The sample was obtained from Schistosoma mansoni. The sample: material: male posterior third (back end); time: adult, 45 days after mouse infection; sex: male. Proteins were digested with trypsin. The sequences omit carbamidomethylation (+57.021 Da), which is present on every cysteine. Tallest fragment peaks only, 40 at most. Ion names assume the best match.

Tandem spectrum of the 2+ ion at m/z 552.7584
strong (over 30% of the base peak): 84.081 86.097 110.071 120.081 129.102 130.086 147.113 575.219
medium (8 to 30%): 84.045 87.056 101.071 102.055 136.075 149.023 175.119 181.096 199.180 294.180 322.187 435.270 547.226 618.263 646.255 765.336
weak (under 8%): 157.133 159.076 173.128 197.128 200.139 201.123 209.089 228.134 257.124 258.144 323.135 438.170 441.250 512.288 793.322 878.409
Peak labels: 147.11: y1 +K | 294.18: y2 +F | 441.25: y3 +F | 512.29: y4 +A | 878.41: y7 +NDH | 129.10: y1-H2O | 130.09: y1-NH3 | 209.09: b2-H2O | 323.14: b3-H2O | 438.17: b4-H2O | 575.22: b5-H2O | 646.26: b6-H2O | 793.32: b7-H2O | 102.06: a1 | 84.05: Imm-E-H2O | 84.08: Imm-K-NH3 | 87.06: Imm-N | 110.07: Imm-H | 120.08: Imm-F
Top candidate: EPNDHAFFK
Estimated confidence: very high
Mass error: -1.2 ppm; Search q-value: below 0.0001; Stretches of unproven order: E1-P2, N3-H5